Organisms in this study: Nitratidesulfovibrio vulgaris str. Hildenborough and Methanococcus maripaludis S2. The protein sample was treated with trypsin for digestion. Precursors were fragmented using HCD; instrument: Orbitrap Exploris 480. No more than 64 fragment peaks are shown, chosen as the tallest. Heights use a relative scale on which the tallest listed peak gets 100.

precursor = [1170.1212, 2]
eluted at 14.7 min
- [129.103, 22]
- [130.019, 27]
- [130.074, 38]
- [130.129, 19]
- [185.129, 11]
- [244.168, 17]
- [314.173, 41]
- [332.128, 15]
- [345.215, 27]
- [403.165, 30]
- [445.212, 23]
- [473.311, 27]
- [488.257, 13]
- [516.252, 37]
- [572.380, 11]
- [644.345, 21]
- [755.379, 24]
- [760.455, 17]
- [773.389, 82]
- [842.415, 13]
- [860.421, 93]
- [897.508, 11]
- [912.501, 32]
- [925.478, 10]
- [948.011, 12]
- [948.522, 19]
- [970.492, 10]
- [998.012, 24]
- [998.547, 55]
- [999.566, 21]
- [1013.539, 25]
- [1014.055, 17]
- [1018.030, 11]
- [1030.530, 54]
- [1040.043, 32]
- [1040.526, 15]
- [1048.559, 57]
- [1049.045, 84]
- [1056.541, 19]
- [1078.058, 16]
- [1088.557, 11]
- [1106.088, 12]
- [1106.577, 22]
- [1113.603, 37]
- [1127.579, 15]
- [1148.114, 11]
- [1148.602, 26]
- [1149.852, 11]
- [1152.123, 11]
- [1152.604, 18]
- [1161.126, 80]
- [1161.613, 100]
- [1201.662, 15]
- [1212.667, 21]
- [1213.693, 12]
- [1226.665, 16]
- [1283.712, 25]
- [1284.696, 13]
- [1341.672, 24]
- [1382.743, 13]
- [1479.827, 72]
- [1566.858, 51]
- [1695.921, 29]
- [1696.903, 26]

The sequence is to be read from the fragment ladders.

At charge 2+, a precursor m/z of 1170.1212 gives a neutral mass of 2338.228 Da.

Series: y; read from: C-terminus; start: water plus a proton (19.018):
y2 244.168: +225.150 = possibly K + P (order not shown)
y3 345.215: +101.047 = T
y4 473.311: +128.096 = K
y5 572.380: +99.069 = V
y7 760.455: +188.075 = possibly G + M, or S + T (order not shown)
y8 897.508: +137.053 = H
y10 1113.603: +216.095 = possibly C + L/I (order not shown)
y11 1212.667: +99.064 = V
y12 1283.712: +71.045 = A
y14 1479.827: +196.115 = possibly P + V (order not shown)
y15 1566.858: +87.031 = S
y16 1695.921: +129.063 = E
From the final y ion to the full peptide (MH+): 643.31 = an unresolved gap

b series, reading in from the N-terminus, initial value a proton (1.007):
b2 185.129: +184.122 = possibly A + L/I (order not shown)
b3 314.173: +129.044 = E
b4 445.212: +131.039 = M
b5 516.252: +71.040 = A
b6 644.345: +128.093 = K
b7 773.389: +129.044 = E
b8 860.421: +87.032 = S
b10 1056.541: +196.120 = possibly P + V (order not shown)
b11 1127.579: +71.038 = A
b12 1226.665: +99.086 = V
b13 1341.672: +115.007 = D

b 1341.672 plus y 897.508 differs from the neutral mass plus two protons by 101.06 = T

Together the steps give {184.122}EMAKES{196.120}AVDTH{188.075}VKT{225.150}, with each open stretch written as its mass.

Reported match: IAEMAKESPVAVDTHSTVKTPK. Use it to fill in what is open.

IA accounts for the 184.122 gap (calc. 184.121).
PV accounts for the 196.120 gap (calc. 196.121).
ST accounts for the 188.075 gap (calc. 188.080).
PK accounts for the 225.150 gap (calc. 225.148).
Calculated mass 2338.220 Da; observed 2338.228 Da.

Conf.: 99%
Explained peaks: 244.168 = y2 | 345.215 = y3 | 473.311 = y4 | 572.380 = y5 | 760.455 = y7 | 897.508 = y8 | 1113.603 = y10 | 1212.667 = y11 | 1283.712 = y12 | 1382.743 = y13 | 1479.827 = y14 | 1566.858 = y15 | 1695.921 = y16 | 912.501 = y17++ | 948.011 = y18++ | 1013.539 = y19++ | 1078.058 = y20++ | 185.129 = b2 | 314.173 = b3 | 445.212 = b4 | 516.252 = b5 | 644.345 = b6 | 773.389 = b7 | 860.421 = b8 | 1056.541 = b10 | 1127.579 = b11 | 1226.665 = b12 | 1341.672 = b13 | 998.012 = b19++ | 1048.559 = b20++ | 129.103 = y1-H2O | 755.379 = b7-H2O | 842.415 = b8-H2O | 1040.043 = b20-NH3++ | 1088.557 = b21-NH3++ | 488.257 = a5 | 1161.126 = precursor-H2O++ | 1161.613 = precursor-NH3++ | 332.128 = int. AEM | 403.165 = int. AEMA